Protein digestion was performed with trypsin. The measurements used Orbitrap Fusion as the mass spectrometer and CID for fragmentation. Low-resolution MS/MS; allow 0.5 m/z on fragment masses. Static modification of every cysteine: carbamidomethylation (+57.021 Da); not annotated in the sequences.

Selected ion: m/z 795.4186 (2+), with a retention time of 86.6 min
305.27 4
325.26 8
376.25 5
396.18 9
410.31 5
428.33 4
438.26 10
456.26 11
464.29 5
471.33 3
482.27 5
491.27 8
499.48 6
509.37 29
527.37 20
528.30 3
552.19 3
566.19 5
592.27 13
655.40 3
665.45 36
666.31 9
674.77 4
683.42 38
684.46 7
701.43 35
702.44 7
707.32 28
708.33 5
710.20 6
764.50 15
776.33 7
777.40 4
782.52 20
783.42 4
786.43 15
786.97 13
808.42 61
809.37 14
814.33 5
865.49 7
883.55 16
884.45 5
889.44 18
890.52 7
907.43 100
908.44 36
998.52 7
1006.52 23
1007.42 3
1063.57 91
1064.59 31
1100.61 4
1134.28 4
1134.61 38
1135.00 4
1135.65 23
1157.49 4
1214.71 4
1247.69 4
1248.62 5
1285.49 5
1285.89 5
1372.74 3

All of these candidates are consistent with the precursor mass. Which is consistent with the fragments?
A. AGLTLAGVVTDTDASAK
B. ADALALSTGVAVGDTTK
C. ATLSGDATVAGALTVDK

Which one? A, AGLTLAGVVTDTDASAK. The counts of b and y ions that match are 21 for A, 3 for B and 0 for C.

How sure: very high
What each peak is: y9 = 907.43, y11 = 1063.57, y8 = 808.42, b8 = 683.42, y12 = 1134.61, b8-H2O = 665.45, y9 isotope = 908.44, y11 isotope = 1064.59, b6-H2O = 509.37, y7 = 707.32, y10 = 1006.52, b6 = 527.37, b9 = 782.52, y9-H2O = 889.44, b10 = 883.55, prec-H2O^2+ = 786.43, b9-H2O = 764.50, y8 isotope = 809.37, y6 = 592.27, b5 = 456.26, b5-H2O = 438.26, b8-H2O isotope = 666.31, y5 = 491.27, b4-H2O = 325.26, b11 = 998.52, b8 isotope = 684.46, b10-H2O = 865.49, a6 = 499.48, b10 isotope = 884.45, y4 = 376.25, y7 isotope = 708.33, y13 = 1247.69, y3 = 305.27, a5 = 428.33, b9 isotope = 783.42, b13 = 1214.71, y10 isotope = 1007.42, a8 = 655.40, b15 = 1372.74, b6 isotope = 528.30